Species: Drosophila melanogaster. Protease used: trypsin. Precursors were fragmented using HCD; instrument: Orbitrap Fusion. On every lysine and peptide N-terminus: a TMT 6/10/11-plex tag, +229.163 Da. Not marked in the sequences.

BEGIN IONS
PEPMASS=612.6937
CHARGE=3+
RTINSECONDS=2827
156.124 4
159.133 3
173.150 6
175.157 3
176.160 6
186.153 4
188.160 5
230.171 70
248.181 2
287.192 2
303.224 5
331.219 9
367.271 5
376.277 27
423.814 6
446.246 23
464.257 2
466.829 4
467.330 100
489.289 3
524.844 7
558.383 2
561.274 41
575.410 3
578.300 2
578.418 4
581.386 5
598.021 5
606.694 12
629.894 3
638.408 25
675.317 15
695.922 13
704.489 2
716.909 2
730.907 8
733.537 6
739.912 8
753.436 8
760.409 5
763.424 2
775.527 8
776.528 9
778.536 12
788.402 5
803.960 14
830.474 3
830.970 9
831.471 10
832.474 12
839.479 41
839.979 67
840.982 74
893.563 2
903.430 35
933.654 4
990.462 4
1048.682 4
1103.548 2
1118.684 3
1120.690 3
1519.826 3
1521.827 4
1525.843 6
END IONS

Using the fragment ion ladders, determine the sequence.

At charge 3+, a precursor m/z of 612.6937 gives a neutral mass of 1835.059 Da.

y-ion ladder, read starting at the C-terminus, from H2O plus a proton (19.018):
y1 376.277: +357.259 = K(+229.16)
y2 733.537: +357.260 = K(+229.16)
y4 933.654: +200.117 = a gap (could be L/I + S, or T + V, in either order)
y5 1048.682: +115.028 = D
Step from the final y ion to the whole peptide (MH+): 787.38 = a stretch of undetermined residues

b series | from N-terminus | start H+ (1.007):
b1 331.219: +330.212 = T with the terminal +229.16
b2 446.246: +115.027 = D
b3 561.274: +115.028 = D
b4 675.317: +114.043 = N
b5 788.402: +113.085 = L/I
b6 903.430: +115.028 = D
b7 990.462: +87.032 = S
b8 1103.548: +113.086 = L/I
From the final b ion to the full peptide (MH+, water subtracted): 714.51 = maybe K(+229.16) + K(+229.16)

The matched sequence, TDDNLDSLKK, has a theoretical mass of 1835.061 Da. Note that the steps do not separate L from I.

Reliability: confident
Fragment ions: 230.171 = intact tag, 303.224 = a1, 331.219 = b1, 367.271 = y2^2, 376.277 = y1, 423.814 = y3^2, 446.246 = b2, 467.330 = y4^2, 524.844 = y5^2, 558.383 = internal-SLK, 561.274 = b3, 581.386 = y6^2, 606.694 = parent-H2O^3, 629.894 = y7-NH3^2, 638.408 = y7^2, 675.317 = b4, 695.922 = y8^2, 730.907 = b9^2, 733.537 = y2, 753.436 = y9^2, 760.409 = a5, 788.402 = b5, 903.430 = b6, 933.654 = y4, 990.462 = b7, 1048.682 = y5, 1103.548 = b8